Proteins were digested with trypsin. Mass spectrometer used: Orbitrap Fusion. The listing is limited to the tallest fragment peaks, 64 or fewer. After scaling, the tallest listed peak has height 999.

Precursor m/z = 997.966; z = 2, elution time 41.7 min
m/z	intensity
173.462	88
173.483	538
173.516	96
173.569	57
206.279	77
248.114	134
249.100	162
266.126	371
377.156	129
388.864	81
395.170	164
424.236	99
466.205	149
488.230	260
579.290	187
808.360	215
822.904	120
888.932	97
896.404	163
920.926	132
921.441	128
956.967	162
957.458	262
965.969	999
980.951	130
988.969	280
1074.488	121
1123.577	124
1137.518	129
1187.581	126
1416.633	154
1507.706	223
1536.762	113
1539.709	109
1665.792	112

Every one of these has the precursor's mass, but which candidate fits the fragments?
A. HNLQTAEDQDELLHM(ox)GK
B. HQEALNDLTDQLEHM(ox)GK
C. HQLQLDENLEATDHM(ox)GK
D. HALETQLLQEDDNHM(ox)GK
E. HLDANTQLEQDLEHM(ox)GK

B; HQEALNDLTDQLEHM(ox)GK.

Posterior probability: 0.98
Identified fragments: y4 = 488.230, y9 = 1074.488, y10 +L = 1187.581, y12 +ND = 1416.633, b2 +HQ = 266.126, b3 +E = 395.170, b4 +A = 466.205, b5 +L = 579.290, b7 +ND = 808.360, b8 +L = 921.441, b10 +TD = 1137.518, b13 +QLE = 1507.706, b15^2+ +HM(ox) = 896.404, y10-CH4SO = 1123.577, y14-CH4SO = 1536.762, y16-NH3^2+ = 920.926, b2-H2O = 248.114, b2-NH3 = 249.100, b3-H2O = 377.156, precursor-CH4SO^2+ = 965.969, precursor-H2O^2+ = 988.969